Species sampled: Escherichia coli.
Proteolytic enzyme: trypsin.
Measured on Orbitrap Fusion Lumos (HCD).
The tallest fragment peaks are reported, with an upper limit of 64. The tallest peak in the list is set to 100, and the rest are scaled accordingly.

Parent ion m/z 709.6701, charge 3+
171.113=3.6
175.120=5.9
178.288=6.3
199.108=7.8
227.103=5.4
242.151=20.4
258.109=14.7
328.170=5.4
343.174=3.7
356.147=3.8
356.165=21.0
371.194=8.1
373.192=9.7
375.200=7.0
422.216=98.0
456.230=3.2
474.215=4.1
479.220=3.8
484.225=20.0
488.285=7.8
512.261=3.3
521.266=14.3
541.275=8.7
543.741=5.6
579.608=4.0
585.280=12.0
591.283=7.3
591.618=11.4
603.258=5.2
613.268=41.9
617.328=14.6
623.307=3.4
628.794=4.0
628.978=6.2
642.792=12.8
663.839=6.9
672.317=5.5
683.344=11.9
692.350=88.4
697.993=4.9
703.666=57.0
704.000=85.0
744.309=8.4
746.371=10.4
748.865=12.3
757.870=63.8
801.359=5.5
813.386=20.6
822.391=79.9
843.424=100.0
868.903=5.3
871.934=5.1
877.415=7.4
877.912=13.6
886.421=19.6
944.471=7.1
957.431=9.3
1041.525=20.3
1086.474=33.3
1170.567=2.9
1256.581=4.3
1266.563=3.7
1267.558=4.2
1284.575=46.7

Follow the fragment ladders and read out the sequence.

The neutral mass of the precursor (m/z 709.6701, 3+) is 2125.988 Da.

Take water plus a proton (19.018) as the start and read the y series from the C-terminus:
y1 175.120: +156.102 = R
y3 375.200: +200.080 = possibly A + E
y4 488.285: +113.085 = L/I
y5 617.328: +129.043 = E
y6 746.371: +129.043 = E
y7 843.424: +97.053 = P
y8 944.471: +101.047 = T
y9 1041.525: +97.054 = P
y10 1170.567: +129.042 = E
What remains between the final y ion and the whole peptide (MH+)? 956.43 = a gap, not read here

The b series is read from the N-terminus and starts from a proton (1.007):
b(n) 356.165: +355.158 = a gap, not read here
b(n) 484.225: +128.060 = Q
b(n) 613.268: +129.043 = E
b(n) 744.309: +131.041 = M
b(n) 957.431: +213.122 = possibly G + R, or N + V
b(n) 1086.474: +129.043 = E
b(n) 1284.575: +198.101 = possibly P + T

The steps fix <gap 355.158>QEM<gap 213.122>EPTPEEL<gap 200.080>R, where a mass stands for residues that they leave open. L stands for leucine or isoleucine, which have the same mass.

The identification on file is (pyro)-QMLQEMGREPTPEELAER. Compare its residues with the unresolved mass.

The gap of 355.158 is (pyro)-QML, calculated 355.157.
The gap of 213.122 is GR, calculated 213.123.
The gap of 200.080 is AE, calculated 200.080.
Its calculated mass is 2125.977 Da, and the precursor gives 2125.988.

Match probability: 0.99
Peak labels:
| m/z | ion |
|---|---|
| 171.11 | internal PT-CO |
| 175.12 | y1 |
| 199.11 | internal PT |
| 227.10 | internal EP |
| 242.15 | internal LQ |
| 258.11 | internal QE |
| 328.17 | a3 |
| 343.17 | internal GRE |
| 356.15 | internal PEE |
| 356.17 | b3 |
| 371.19 | internal LQE |
| 373.19 | internal MLQ |
| 375.20 | y3 |
| 422.22 | y7++ |
| 456.23 | a4 |
| 474.22 | internal EMGR |
| 479.22 | b8++ |
| 484.23 | b4 |
| 488.29 | y4 |
| 512.26 | y9-H2O++ |
| 521.27 | y9++ |
| 543.74 | b9++ |
| 591.28 | y15+++ |
| 591.62 | y15+++ 13C |
| 613.27 | b5 |
| 617.33 | y5 |
| 628.98 | y16+++ |
| 642.79 | b11++ |
| 663.84 | y11++ |
| 683.34 | y12-H2O++ |
| 692.35 | y12++ |
| 703.67 | p-H2O+++ |
| 704.00 | p-NH3+++ |
| 744.31 | b6 |
| 746.37 | y6 |
| 748.87 | y13-H2O++ |
| 757.87 | y13++ |
| 813.39 | y14-H2O++ |
| 822.39 | y14++ |
| 843.42 | y7 |
| 877.42 | y15-H2O++ |
| 877.91 | y15-NH3++ |
| 886.42 | y15++ |
| 944.47 | y8 |
| 957.43 | b8 |
| 1041.53 | y9 |
| 1086.47 | b9 |
| 1170.57 | y10 |
| 1256.58 | a11 |
| 1266.56 | b11-H2O |
| 1267.56 | b11-NH3 |
| 1284.58 | b11 |